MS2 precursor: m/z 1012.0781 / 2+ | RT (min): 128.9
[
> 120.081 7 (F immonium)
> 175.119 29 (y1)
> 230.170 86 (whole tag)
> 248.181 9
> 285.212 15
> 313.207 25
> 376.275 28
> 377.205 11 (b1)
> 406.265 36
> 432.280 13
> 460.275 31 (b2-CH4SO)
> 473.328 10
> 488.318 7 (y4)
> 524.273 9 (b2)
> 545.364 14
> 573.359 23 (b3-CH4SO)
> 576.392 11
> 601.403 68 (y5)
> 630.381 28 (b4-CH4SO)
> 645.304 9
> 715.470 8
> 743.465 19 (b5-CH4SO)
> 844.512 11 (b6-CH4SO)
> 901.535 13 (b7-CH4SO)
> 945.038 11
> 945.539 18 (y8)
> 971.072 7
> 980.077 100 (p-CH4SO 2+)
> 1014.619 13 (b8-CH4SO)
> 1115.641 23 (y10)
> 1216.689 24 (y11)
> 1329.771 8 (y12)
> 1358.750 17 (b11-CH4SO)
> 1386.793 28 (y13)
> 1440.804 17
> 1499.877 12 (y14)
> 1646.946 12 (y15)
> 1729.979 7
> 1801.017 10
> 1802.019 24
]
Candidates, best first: {"[+229.1629]-M[+15.9949]FLGLTGLQTDILTVR": "99%"}
Calculated monoisotopic mass: 2022.1386 Da
Precursor mass error: +1.5 ppm
Cleavages seen: 10 of 15
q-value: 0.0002
Protein: Proteasome subunit beta type-3 (Prosbeta3, Q9XYN7)
Protein positions: 49-64
Species: Drosophila melanogaster
Precursor neutral mass: 2022.142 Da
Stretches of unproven order: G7-L8, Q9-D11, L13-V15

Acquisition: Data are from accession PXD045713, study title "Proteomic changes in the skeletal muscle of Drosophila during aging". The sample was obtained from Drosophila melanogaster. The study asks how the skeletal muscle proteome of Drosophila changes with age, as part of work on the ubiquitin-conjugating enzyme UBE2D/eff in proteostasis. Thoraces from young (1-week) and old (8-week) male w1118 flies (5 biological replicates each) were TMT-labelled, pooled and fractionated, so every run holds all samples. Conditions of this sample: run type: fraction series; strain: w1118; material: thorax (skeletal muscle), male; mixed conditions: age 1 week and 8 weeks; fraction: 15. The proteins had been digested by trypsin. Spectra from Orbitrap Fusion, fragmentation method HCD.